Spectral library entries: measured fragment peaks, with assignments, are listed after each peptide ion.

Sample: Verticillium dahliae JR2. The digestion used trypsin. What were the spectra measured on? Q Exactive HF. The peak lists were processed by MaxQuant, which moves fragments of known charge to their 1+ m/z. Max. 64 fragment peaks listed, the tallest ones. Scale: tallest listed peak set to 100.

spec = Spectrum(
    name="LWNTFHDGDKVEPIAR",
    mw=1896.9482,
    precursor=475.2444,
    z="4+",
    peaks={131.082: 4, 132.081: 17, 136.076: 4, 141.102: 38, 143.082: 3, 145.098: 3, 155.081: 3, 159.077: 4, 159.092: (50, "immonium W"), 170.060: 9, 173.093: 2, 175.120: (25, "y1"), 183.150: (9, "int PI-28"), 187.087: 9, 188.103: (4, "int NT-28"), 195.113: 3, 201.125: 3, 211.144: (10, "int PI"), 214.098: 8, 216.098: (4, "int NT"), 221.128: 3, 223.155: 7, 224.779: 3, 228.651: (11, "y4(2+)"), 239.637: 8, 246.157: (13, "y2"), 251.150: 12, 272.176: (25, "a2"), 276.167: 7, 284.103: 4, 285.135: (3, "int FH"), 300.172: (4, "b2"), 348.167: 3, 359.241: (4, "y3"), 389.252: 11, 412.904: 3, 416.299: 2, 425.140: (4, "int HDGD"), 439.268: (5, "y4-17"), 456.294: (100, "y4"), 460.289: 15, 466.251: 2, 519.770: 10, 550.293: (3, "y10(2+)"), 561.336: 8, 562.319: 3, 567.327: (8, "y5-18"), 585.336: (51, "y5"), 589.956: 2, 618.366: 2, 628.857: 4, 632.365: 13, 684.408: (22, "y6"), 731.407: 2, 812.501: (7, "y7"), 834.426: 3, 947.519: 3, 956.347: 4, 984.545: (11, "y9"), 1150.608: 19, 1236.632: (24, "y11"), 1383.700: (18, "y12"), 1484.748: (15, "y13"), 1598.794: (12, "y14")}
)
Probability correct: 0.99